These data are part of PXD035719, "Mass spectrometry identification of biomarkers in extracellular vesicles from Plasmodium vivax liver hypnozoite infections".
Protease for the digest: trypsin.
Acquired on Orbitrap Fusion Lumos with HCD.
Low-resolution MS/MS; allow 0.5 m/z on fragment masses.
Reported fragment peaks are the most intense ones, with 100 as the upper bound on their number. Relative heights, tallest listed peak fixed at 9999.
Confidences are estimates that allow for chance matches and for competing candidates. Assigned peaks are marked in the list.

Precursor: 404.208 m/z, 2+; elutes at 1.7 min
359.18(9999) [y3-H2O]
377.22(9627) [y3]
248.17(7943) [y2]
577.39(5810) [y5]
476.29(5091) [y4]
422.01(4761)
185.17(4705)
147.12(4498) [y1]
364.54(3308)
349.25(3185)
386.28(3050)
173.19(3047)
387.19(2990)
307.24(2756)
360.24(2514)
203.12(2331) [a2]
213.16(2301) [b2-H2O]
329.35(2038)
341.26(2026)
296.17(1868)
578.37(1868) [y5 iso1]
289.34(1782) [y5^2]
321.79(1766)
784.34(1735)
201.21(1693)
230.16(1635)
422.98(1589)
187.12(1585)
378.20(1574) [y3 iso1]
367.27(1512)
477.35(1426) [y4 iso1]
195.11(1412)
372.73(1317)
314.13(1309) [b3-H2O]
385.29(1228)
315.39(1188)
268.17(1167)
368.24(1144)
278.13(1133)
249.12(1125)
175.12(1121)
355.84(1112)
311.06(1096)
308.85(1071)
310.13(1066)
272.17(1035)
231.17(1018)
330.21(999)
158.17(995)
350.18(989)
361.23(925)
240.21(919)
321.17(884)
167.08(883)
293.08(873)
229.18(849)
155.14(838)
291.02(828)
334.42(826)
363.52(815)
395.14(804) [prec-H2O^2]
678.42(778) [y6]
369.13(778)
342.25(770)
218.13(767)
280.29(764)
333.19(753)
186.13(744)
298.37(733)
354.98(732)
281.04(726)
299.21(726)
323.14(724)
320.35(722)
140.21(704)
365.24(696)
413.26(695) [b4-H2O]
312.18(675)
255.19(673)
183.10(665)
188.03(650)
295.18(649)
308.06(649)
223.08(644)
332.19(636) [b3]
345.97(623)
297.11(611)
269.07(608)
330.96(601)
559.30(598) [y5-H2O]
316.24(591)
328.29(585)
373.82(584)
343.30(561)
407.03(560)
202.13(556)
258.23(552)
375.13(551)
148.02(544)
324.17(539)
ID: ETTVETK (very high)
Mods: none
Elemental formula: C33H58N8O15
Calculated monoisotopic mass: 806.4022 Da
Intensity explained: 37%
Neutral mass: 806.401 Da
Order not shown by the fragments: none